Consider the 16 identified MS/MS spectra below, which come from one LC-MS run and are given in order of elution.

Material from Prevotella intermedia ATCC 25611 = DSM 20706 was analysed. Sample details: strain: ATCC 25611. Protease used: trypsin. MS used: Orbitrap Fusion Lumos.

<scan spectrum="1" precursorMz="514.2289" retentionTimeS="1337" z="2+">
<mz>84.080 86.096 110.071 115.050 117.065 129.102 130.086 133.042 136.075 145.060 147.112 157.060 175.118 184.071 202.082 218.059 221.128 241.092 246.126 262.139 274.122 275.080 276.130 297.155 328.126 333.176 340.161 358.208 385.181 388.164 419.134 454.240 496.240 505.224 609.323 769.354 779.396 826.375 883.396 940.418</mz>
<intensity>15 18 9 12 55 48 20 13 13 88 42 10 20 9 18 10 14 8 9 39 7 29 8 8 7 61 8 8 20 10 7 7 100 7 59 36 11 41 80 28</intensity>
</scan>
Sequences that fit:
- SGGGC(+57.02)IYADK - 0.99
Mods: carbamidomethylation on C5 | Chemical formula: C42H66N12O16S | Backbone bonds with an ion: 9 of 9 | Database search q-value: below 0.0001 | Species: Prevotella intermedia
Fragment ions:
ion	m/z
Imm-K-NH3	84.08
Imm-L/I	86.10
int GG	115.05
a2	117.07
y1-H2O	129.10
y1-NH3	130.09
Imm-C(cam)	133.04
Imm-Y	136.08
b2	145.06
y1	147.11
b3-H2O	184.07
b3	202.08
int GC(+57.02)	218.06
b4-H2O	241.09
int C(+57.02)I-CO	246.13
y2	262.14
int C(+57.02)I	274.12
int GGC(+57.02)	275.08
y3	333.18
y6^2	385.18
int GGC(+57.02)I	388.16
b5	419.13
y4	496.24
precursor-H2O^2	505.22
y5	609.32
y6	769.35
y7	826.38
y8	883.40
y9	940.42

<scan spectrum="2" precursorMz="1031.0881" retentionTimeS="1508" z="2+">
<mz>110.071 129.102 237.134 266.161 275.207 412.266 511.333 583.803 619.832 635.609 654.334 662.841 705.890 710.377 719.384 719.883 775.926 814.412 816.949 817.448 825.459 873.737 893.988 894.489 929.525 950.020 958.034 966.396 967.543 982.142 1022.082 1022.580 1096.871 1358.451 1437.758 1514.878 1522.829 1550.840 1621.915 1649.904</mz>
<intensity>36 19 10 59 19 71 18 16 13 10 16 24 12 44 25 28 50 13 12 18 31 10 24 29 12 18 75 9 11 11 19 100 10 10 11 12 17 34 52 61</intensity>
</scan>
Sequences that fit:
- QVYRPGQTVHASLLVHKK - 0.90
Mods: none | Chemical formula: C93H153N29O24 | Backbone bonds with an ion: 8 of 17 | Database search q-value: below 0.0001
Fragment ions:
ion	m/z
Imm-H	110.07
y1-H2O	129.10
int VH	237.13
int HK	266.16
y2	275.21
y3	412.27
y4	511.33
b10^2	583.80
b12-NH3^2	654.33
b12^2	662.84
b13-H2O^2	710.38
b13^2	719.38
b13^2+i	719.88
b14^2	775.93
b15-NH3^2	816.95
b15-NH3^2+i	817.45
b15^2	825.46
b16^2	893.99
b16^2+i	894.49
b17^2	958.03
precursor-H2O^2	1022.08
precursor-NH3^2	1022.58
b13	1437.76
y14	1514.88
b14	1550.84
a15	1621.92
b15	1649.90

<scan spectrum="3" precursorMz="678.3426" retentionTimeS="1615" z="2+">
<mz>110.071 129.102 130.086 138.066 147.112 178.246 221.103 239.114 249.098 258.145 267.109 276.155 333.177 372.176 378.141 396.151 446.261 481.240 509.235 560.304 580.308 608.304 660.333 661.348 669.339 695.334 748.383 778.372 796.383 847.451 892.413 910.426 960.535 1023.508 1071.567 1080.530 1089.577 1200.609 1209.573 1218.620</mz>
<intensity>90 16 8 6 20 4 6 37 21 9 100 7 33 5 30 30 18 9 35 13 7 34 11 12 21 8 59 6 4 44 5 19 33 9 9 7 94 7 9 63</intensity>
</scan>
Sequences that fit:
- HEELVSTNLGEK - 0.99
Mods: none | Chemical formula: C57H94N16O22 | Backbone bonds with an ion: 11 of 11 | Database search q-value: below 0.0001
Fragment ions:
ion	m/z
Imm-H	110.07
y1-H2O	129.10
y1-NH3	130.09
y1	147.11
a2	239.11
b2-H2O	249.10
y2-H2O	258.15
b2	267.11
y2	276.16
y3	333.18
int EEL	372.18
b3-H2O	378.14
b3	396.15
y4	446.26
a4	481.24
b4	509.24
y5	560.30
a5	580.31
b5	608.30
y6	661.35
precursor-H2O^2	669.34
b6	695.33
y7	748.38
b7-H2O	778.37
b7	796.38
y8	847.45
b8-H2O	892.41
b8	910.43
y9	960.54
b9	1023.51
y10-H2O	1071.57
b10	1080.53
y10	1089.58
y11-H2O	1200.61
b11	1209.57
y11	1218.62

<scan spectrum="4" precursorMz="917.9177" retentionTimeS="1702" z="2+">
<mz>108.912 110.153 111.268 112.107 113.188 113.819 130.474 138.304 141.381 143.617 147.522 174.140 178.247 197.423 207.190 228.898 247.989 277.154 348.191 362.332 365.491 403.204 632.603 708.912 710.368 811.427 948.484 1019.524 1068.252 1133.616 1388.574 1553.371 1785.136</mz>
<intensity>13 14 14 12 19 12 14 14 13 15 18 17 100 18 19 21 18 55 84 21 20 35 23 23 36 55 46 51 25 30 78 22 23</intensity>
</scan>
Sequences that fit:
- LYAVGEC(+57.02)AC(+57.02)TGLHGGNR - 0.90
Mods: carbamidomethylation on C7 and carbamidomethylation on C9 | Chemical formula: C75H119N25O25S2 | Backbone bonds with an ion: 5 of 16 | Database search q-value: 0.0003
Fragment ions:
ion	m/z
b2	277.15
b3	348.19
y4	403.20
y7	710.37
y13	1388.57

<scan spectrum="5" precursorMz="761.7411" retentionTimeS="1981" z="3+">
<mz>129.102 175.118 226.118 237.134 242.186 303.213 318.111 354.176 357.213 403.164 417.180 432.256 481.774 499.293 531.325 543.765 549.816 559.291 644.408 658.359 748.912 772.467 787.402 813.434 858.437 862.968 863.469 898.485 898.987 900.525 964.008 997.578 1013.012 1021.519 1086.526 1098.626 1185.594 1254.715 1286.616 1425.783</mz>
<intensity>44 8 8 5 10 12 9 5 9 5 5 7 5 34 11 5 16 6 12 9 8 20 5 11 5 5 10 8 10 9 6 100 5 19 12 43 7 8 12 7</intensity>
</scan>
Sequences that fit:
- LKDMAVEAGNGVTPQQLVEKR - 0.99
Mods: none | Chemical formula: C97H167N29O32S | Backbone bonds with an ion: 18 of 20 | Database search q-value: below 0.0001
Fragment ions:
ion	m/z
y1	175.12
int PQ	226.12
b2	242.19
y2	303.21
int DMA	318.11
int PQQ	354.18
b3	357.21
int DMAV	417.18
y3	432.26
y8^2	499.29
y4	531.33
b11^2	543.77
y9^2	549.82
b5	559.29
y5	644.41
b6	658.36
y14^2	748.91
y6	772.47
b7	787.40
y15^2	813.43
b8	858.44
y16^2	862.97
y16^2+i	863.47
y17^2	898.49
y17^2+i	898.99
y7	900.53
y18^2	964.01
y8	997.58
y19-NH3^2	1013.01
y19^2	1021.52
b11	1086.53
y9	1098.63
b12	1185.59
y11	1254.72
y13	1425.78

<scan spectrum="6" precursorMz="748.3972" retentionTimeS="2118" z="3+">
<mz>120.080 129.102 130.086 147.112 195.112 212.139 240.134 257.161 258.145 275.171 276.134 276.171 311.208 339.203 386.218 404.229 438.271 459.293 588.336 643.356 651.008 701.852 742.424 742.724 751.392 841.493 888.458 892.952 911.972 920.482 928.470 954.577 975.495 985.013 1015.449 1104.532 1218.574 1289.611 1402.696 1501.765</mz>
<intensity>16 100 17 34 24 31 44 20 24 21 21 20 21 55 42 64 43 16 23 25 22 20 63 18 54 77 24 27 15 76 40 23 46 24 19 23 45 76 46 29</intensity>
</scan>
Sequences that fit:
- KFQPAAVVIANESHYEALQK - 0.99
Mods: none | Chemical formula: C102H159N27O30 | Backbone bonds with an ion: 16 of 19 | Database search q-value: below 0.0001 | Species: Prevotella intermedia
Fragment ions:
ion	m/z
Imm-F	120.08
y1-H2O	129.10
y1-NH3	130.09
y1	147.11
int PAA	240.13
y2-H2O	257.16
y2-NH3	258.15
y2	275.17
int FQ	276.13
b2	276.17
int PAAV	339.20
b3-H2O	386.22
b3	404.23
int PAAVV	438.27
y4	459.29
y5	588.34
b6	643.36
y12^2	701.85
b7	742.42
precursor-NH3^3	742.72
y6	751.39
b8	841.49
y7	888.46
b16^2	892.95
y17-NH3^2	911.97
y17^2	920.48
b17^2	928.47
b9	954.58
y8	975.50
b18^2	985.01
y9	1104.53
y10	1218.57
y11	1289.61
y12	1402.70
y13	1501.77

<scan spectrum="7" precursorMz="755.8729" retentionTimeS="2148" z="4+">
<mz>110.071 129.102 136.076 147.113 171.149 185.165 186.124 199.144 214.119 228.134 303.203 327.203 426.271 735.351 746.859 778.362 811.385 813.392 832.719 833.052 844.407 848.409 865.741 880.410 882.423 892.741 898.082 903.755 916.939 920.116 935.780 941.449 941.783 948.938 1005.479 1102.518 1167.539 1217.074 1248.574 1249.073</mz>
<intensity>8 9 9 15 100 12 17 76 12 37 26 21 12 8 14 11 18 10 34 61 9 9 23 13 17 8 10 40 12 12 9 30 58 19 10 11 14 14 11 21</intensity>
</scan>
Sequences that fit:
- VVINVYEGHLHGYGVFHENKM(+15.99)YDGVK - 0.90
Mods: oxidation on M21 | Chemical formula: C138H202N36O39S | Backbone bonds with an ion: 11 of 25 | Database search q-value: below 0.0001
Fragment ions:
ion	m/z
Imm-H	110.07
y1-H2O	129.10
Imm-Y	136.08
y1	147.11
a2	171.15
int NV-CO	186.12
b2	199.14
int NV	214.12
int IN	228.13
y3	303.20
int VIN	327.20
b4	426.27
y19^3	735.35
y20^3	778.36
y21^3	832.72
y21^3+i	833.05
y15-CH4SO^2	848.41
y22^3	865.74
y15^2	880.41
y23^3	903.76
y16-CH4SO^2	916.94
y24^3	941.45
y24^3+i	941.78
y16^2	948.94
y17^2	1005.48
y19^2	1102.52
y21^2	1248.57
y21^2+i	1249.07

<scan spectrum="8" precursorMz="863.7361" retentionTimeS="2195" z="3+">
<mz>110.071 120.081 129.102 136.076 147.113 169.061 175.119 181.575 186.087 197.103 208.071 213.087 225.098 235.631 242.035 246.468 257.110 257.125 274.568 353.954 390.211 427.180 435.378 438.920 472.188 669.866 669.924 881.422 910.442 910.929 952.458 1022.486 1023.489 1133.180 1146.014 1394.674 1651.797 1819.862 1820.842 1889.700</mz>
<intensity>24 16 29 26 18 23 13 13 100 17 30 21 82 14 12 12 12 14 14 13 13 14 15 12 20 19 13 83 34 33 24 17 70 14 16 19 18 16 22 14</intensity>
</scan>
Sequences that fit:
- GQIPDMQPAEEIQEAAPEQHSQR - 0.90
Mods: none | Chemical formula: C107H169N33O40S | Backbone bonds with an ion: 9 of 22 | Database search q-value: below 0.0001 | Species: Prevotella intermedia
Fragment ions:
ion	m/z
Imm-H	110.07
b2-NH3	169.06
y1	175.12
b2	186.09
int HS-CO	197.10
int PD	213.09
int HS	225.10
y3	390.21
int PAEE	427.18
int PDMQ	472.19
y7	881.42
y16^2	910.44
y8	952.46
y9	1023.49
y20^2	1146.01
y14	1651.80
y16	1819.86

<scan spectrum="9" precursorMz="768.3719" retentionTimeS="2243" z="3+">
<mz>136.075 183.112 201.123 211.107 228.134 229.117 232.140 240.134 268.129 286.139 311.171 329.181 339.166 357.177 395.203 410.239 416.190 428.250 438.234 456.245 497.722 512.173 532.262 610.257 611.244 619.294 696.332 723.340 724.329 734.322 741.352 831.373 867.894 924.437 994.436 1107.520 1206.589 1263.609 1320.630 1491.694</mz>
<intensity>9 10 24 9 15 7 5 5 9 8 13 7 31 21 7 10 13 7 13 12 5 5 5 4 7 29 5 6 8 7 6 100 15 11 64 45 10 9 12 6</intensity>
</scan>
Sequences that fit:
- EVGAVIGGEGNGGVIYPDSHYGR - 0.99
Mods: none | Chemical formula: C100H151N29O34 | Backbone bonds with an ion: 17 of 22 | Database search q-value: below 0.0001
Fragment ions:
ion	m/z
Imm-Y	136.08
a2	201.12
b2-H2O	211.11
int VGA	228.13
b2	229.12
y2	232.14
b3-H2O	268.13
b3	286.14
a4	329.18
b4-H2O	339.17
b4	357.18
y3	395.20
y7^2	416.19
a5	428.25
b5-H2O	438.23
b5	456.25
y8^2	497.72
y4	532.26
y5	619.29
y6	734.32
y7	831.37
y17^2	867.89
y18^2	924.44
y8	994.44
y9	1107.52
y10	1206.59
y11	1263.61
y12	1320.63
y14	1491.69

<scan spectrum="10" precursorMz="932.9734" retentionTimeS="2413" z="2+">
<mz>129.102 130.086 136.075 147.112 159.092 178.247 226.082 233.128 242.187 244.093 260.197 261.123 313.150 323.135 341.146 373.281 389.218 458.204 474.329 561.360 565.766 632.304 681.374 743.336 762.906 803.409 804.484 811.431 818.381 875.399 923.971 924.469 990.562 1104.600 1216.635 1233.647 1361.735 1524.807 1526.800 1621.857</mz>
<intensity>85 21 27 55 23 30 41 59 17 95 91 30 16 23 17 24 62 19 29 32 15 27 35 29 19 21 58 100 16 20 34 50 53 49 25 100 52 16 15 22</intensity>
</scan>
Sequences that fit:
- ENPYKENWGSVSTILK - 0.99
Mods: none | Chemical formula: C84H129N21O27 | Backbone bonds with an ion: 12 of 15 | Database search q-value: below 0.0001
Fragment ions:
ion	m/z
y1-H2O	129.10
y1-NH3	130.09
Imm-Y	136.08
y1	147.11
Imm-W	159.09
b2-H2O	226.08
int PY-CO	233.13
y2-H2O	242.19
b2	244.09
y2	260.20
int PY	261.12
a3	313.15
b3-H2O	323.14
b3	341.15
y3	373.28
int PYK	389.22
y4	474.33
y5	561.36
b5	632.30
y12^2	681.37
b6-H2O	743.34
y13^2	762.91
y8	804.48
y14^2	811.43
int PYKENW	818.38
precursor-H2O^2	923.97
precursor-NH3^2	924.47
y9	990.56
y10	1104.60
y11	1233.65
y12	1361.74
y13	1524.81
y14	1621.86

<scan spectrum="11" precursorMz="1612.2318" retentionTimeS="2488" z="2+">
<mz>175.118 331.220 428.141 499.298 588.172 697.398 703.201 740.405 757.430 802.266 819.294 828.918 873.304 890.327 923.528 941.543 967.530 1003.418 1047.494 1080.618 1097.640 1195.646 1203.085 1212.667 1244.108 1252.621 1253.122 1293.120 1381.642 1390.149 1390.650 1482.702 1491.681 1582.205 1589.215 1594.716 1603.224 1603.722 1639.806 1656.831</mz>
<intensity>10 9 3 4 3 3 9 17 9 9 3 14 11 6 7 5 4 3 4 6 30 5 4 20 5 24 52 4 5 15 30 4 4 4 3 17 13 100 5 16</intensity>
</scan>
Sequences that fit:
- QNSDC(+57.02)DVAIQGYTDASGNDDINIPLSERR - 0.90
Mods: carbamidomethylation on C5 | Chemical formula: C130H207N41O53S | Backbone bonds with an ion: 11 of 28 | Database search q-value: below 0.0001
Fragment ions:
ion	m/z
y1	175.12
y2	331.22
b4-NH3	428.14
b5-NH3	588.17
b6-NH3	703.20
y6-NH3	740.41
y6	757.43
b7-NH3	802.27
b7	819.29
y15^2	828.92
b8-NH3	873.30
b8	890.33
y8-NH3	967.53
b9	1003.42
y9-NH3	1080.62
y9	1097.64
y10-NH3	1195.65
y22^2	1203.09
y10	1212.67
y23-NH3^2	1244.11
y23^2	1252.62
y23^2+i	1253.12
y25-NH3^2	1381.64
y25^2	1390.15
y25^2+i	1390.65
precursor-H2O^2	1603.22
precursor-NH3^2	1603.72
y15-NH3	1639.81
y15	1656.83

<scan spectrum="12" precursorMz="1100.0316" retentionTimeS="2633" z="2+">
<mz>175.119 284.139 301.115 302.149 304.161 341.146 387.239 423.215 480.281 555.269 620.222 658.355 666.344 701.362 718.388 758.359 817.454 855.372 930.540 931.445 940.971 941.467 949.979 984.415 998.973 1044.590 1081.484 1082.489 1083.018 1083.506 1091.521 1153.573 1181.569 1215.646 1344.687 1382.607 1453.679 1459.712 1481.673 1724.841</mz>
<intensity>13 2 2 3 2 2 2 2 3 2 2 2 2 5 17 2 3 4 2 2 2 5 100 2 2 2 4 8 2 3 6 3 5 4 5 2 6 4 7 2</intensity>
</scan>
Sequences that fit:
- GQDPWRDENGNLVPGFIER - 0.99
Mods: none | Chemical formula: C96H143N29O31 | Backbone bonds with an ion: 10 of 18 | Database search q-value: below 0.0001
Fragment ions:
ion	m/z
y1	175.12
int PW	284.14
b3	301.12
int PGF	302.15
y2	304.16
int QDP	341.15
int DPWR	555.27
y6-NH3	701.36
y6	718.39
y7	817.45
b7	855.37
y8	930.54
y16-H2O^2	940.97
y16-NH3^2	941.47
y16^2	949.98
b8	984.42
y17-NH3^2	998.97
y9	1044.59
precursor-NH3^2	1091.52
y11	1215.65
y12	1344.69
b12	1382.61
a13	1453.68
y13	1459.71
b13	1481.67

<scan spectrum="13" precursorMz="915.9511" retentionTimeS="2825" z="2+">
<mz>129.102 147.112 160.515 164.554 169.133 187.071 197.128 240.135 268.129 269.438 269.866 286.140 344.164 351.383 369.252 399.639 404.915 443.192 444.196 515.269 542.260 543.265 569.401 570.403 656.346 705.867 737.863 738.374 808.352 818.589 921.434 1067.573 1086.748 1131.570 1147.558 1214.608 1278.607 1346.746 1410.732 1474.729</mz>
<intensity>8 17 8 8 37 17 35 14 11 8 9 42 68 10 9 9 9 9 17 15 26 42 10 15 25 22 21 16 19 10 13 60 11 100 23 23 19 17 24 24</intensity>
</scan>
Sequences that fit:
- EGVAPVM(+15.99)PLLNEM(+15.99)EAAK - 0.99
Mods: oxidation on M7 and oxidation on M13 | Chemical formula: C78H131N19O27S2 | Backbone bonds with an ion: 8 of 16 | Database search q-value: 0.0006
Fragment ions:
ion	m/z
y1-H2O	129.10
y1	147.11
b2	187.07
b3-H2O	268.13
b3	286.14
int PVM(+15.99)	344.16
y13-CH4SO^2	705.87
y13^2	737.86
y7	808.35
y8	921.43
y10-CH4SO	1067.57
y10	1131.57
y11-CH4SO	1214.61
y11	1278.61
y13-CH4SO	1410.73
y13	1474.73

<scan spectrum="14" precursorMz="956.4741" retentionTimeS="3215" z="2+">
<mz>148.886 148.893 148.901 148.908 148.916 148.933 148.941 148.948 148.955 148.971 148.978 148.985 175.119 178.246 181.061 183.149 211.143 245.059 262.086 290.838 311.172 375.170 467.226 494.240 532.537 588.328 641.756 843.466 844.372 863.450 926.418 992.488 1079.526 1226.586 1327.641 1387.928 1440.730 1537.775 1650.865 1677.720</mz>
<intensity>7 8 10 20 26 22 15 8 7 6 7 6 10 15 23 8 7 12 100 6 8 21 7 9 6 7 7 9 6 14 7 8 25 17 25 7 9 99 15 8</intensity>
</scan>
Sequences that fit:
- NM(+15.99)LPLTFSEQFLWNR - 0.99
Mods: oxidation on M2 | Chemical formula: C88H130N22O24S | Backbone bonds with an ion: 10 of 14 | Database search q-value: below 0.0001
Fragment ions:
ion	m/z
y1	175.12
int LP-CO	183.15
int LP	211.14
b2-NH3	245.06
b2	262.09
b3-CH4SO	311.17
b3	375.17
y4	588.33
y6	863.45
y7	992.49
y8	1079.53
y9	1226.59
y10	1327.64
y11	1440.73
y12	1537.78
y13	1650.87

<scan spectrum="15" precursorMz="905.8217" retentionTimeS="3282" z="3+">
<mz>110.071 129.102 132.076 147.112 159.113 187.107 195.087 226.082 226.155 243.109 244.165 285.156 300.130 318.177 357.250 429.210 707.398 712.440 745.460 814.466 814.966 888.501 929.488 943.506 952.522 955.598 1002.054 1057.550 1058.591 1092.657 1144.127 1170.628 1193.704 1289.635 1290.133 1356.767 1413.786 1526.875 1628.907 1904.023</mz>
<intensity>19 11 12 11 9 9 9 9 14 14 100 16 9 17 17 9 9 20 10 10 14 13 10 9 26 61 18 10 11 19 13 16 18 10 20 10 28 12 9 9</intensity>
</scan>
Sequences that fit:
- VSNQGNLVEFTLGYTHPIFLQLPK - 0.99
Mods: none | Chemical formula: C127H195N31O35 | Backbone bonds with an ion: 16 of 23 | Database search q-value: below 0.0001 | Species: Prevotella intermedia
Fragment ions:
ion	m/z
Imm-H	110.07
y1-H2O	129.10
y1	147.11
a2	159.11
b2	187.11
y2-H2O	226.16
int NQ	243.11
y2	244.17
int GNL	285.16
int NQG	300.13
y3	357.25
b4	429.21
y12^2	707.40
int PIFLQL	712.44
y6	745.46
y14^2	814.47
y14^2+i	814.97
y16-H2O^2	943.51
y16^2	952.52
y8	955.60
y17^2	1002.05
y18^2	1058.59
y9	1092.66
y20^2	1144.13
y10	1193.70
y11	1356.77
y12	1413.79
y13	1526.88
y16	1904.02

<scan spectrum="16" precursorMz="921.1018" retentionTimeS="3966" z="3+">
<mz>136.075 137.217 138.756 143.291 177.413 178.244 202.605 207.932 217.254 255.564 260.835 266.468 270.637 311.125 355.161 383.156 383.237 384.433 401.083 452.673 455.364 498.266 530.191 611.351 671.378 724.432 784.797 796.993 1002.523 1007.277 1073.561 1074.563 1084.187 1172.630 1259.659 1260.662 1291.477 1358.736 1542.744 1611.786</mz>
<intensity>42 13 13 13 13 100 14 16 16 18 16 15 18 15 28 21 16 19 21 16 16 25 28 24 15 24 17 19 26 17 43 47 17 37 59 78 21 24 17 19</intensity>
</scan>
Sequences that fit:
- EDGVM(+15.99)YGEEYTLVSVADYILDHVK - 0.90
Mods: oxidation on M5 | Chemical formula: C123H185N27O43S | Backbone bonds with an ion: 9 of 23 | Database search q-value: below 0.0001
Fragment ions:
ion	m/z
Imm-Y	136.08
b4-H2O	383.16
y3	383.24
y4	498.27
b5-H2O	530.19
y5	611.35
y6	724.43
y8	1002.52
y9	1073.56
y9+i	1074.56
y10	1172.63
y11	1259.66
y11+i	1260.66
y12	1358.74